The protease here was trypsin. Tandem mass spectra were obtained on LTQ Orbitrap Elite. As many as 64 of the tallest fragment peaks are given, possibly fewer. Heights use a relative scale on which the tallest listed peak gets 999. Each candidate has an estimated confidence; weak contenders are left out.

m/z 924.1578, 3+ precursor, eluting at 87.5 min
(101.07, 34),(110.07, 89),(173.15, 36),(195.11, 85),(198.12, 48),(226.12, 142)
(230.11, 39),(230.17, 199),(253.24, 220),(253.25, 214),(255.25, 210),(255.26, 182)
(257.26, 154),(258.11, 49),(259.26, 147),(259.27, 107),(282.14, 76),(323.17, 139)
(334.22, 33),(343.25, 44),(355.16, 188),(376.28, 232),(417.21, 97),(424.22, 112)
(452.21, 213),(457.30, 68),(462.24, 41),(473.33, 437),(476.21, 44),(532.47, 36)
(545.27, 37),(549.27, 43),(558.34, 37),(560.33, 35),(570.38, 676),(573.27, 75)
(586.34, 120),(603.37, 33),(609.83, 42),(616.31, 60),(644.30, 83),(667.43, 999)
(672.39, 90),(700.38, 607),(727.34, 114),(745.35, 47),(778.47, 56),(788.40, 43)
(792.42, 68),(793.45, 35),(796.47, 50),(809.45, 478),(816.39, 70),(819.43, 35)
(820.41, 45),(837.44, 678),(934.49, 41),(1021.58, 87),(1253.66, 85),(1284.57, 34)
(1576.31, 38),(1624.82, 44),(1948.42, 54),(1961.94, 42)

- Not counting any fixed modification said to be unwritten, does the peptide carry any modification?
  Yes. Modification(s): a TMT 6/10/11-plex tag on the N-terminus and a TMT 6/10/11-plex tag on K21.

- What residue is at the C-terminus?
  That is lysine (K).

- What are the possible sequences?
  1. [TMT6plex]-LNENHPPSYQATAPPQEPPPK[TMT6plex] [confident, 99%]

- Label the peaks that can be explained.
  667.43: y_4, 837.44: b_5, 570.38: y_3, 700.38: b_4, 809.45: a_5, 473.33: y_2, 376.28: y_1, 452.21: int PPQE, 230.17: whole tag, 355.16: int PQE, 226.12: int PQ, 323.17: int PPQ, 586.34: b_3, 672.39: y_11-H2O++, 110.07: immonium H, 1021.58: y_7, 195.11: int PP, 644.30: int PPSYQA, 282.14: int PPS, 573.27: int PPSYQ, 457.30: b_2, 778.47: y_5-H2O, 796.47: y_5, 258.11: int QE, 198.12: int PQ-CO, 820.41: b_5-NH3, 476.21: int PSYQ, 343.25: b_1, 549.27: int PPQEP, 934.49: b_6, 230.11: int QE-CO, 558.34: a_3, 819.43: b_5-H2O, 101.07: immonium Q, 334.22: y_4++

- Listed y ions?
  y1, y2, y3, y4, y5 and y7.

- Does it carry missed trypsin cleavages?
  No missed cleavages.